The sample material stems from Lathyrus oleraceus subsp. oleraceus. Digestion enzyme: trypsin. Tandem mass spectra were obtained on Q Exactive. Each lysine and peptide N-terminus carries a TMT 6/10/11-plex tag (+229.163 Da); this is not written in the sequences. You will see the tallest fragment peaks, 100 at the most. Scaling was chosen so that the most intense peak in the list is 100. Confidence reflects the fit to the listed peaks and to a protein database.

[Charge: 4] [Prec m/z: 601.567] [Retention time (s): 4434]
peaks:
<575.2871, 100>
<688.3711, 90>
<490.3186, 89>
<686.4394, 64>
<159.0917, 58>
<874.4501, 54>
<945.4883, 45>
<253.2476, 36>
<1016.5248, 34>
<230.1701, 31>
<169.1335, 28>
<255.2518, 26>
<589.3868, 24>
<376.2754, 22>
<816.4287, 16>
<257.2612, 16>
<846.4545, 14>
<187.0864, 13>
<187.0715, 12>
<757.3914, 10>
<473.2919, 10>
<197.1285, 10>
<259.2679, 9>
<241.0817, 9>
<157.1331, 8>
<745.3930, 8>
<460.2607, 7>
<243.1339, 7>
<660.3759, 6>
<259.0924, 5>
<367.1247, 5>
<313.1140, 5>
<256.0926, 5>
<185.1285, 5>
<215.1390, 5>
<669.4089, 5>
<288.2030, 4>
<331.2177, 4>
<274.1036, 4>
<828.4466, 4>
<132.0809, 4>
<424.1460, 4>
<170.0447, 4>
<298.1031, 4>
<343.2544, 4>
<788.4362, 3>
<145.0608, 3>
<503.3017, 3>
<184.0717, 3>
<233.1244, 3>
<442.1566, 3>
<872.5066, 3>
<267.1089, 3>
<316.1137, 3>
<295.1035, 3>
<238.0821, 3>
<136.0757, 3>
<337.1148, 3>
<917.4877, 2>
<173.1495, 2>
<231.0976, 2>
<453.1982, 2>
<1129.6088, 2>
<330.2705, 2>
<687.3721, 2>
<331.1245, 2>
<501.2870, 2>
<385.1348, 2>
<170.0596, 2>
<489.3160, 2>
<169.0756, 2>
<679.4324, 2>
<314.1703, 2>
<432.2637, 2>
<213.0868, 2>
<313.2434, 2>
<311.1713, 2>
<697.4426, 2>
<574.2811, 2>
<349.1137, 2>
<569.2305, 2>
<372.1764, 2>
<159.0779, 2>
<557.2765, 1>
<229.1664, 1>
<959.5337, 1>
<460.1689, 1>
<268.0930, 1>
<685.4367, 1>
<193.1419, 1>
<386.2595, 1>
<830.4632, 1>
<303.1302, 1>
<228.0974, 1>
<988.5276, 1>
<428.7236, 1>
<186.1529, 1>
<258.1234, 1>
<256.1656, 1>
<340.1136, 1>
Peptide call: TEDLWAALEEGSGEPVNK - 99%
Modifications: only the fixed ones; Calculated monoisotopic mass: 2402.2371 Da; Matched intensity: 76%; Bonds covered: 14 of 17; Measured neutral mass: 2402.239 Da
Assigned peaks:
GS internal 145.06
AL-CO internal 157.13
EG-CO internal 159.08
imm W 159.09
PV-CO internal 169.13
AL internal 185.13
EG internal 187.07
PV internal 197.13
LE-CO internal 215.14
tag ion 230.17
EE-CO internal 231.10
EE-H2O internal 241.08
LE internal 243.13
EGS-H2O internal 256.09
AAL internal 256.17
WA internal 258.12
EE internal 259.09
EGS internal 274.10
EEG-H2O internal 298.10
PVN internal 311.17
ALE internal 314.17
EEG internal 316.11
EGSG internal 331.12
b1 331.22
LEE internal 372.18
y1 376.28
a2 432.26
b2 460.26
y2-NH3 473.29
y2 490.32
b3-H2O 557.28
b3 575.29
y3 589.39
a4 660.38
y4-NH3 669.41
y4 686.44
b4 688.37
a5 846.45
y6 872.51
b5 874.45
a6 917.49
b6 945.49
y7 959.53
a7 988.53
b7 1016.52
b8 1129.61